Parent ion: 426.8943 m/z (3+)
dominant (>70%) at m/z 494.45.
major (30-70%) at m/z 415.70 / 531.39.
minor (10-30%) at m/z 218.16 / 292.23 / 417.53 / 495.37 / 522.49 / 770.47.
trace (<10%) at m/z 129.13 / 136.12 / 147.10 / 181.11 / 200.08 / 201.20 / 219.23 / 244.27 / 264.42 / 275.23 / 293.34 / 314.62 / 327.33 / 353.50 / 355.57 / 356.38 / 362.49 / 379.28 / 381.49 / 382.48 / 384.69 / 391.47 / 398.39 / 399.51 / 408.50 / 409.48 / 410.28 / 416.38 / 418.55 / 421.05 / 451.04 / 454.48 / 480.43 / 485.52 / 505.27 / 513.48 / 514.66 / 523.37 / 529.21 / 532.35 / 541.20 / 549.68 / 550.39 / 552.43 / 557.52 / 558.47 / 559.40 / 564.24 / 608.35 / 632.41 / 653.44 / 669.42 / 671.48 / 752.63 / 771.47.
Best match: YQSTQPLKDAK (high)
Modifications: none
Calculated monoisotopic mass: 1277.6616 Da
Intensity explained: 54%
Cleavages seen: 6 of 10
Precursor neutral mass: 1277.661 Da
Fragment ions: 129.13 -> y1-H2O; 147.10 -> y1; 218.16 -> y2; 292.23 -> b2; 451.04 -> y8++; 494.45 -> y9++; 522.49 -> b9-H2O++; 531.39 -> b9++; 558.47 -> y10++; 608.35 -> b5; 671.48 -> y6

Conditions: Species listed for the study: Bathymodiolus thermophilus and Bathymodiolus azoricus. Experimental condition: material: gill tissue. The digestion used trypsin. Fragments were measured at unit resolution, so match them within 0.5 m/z.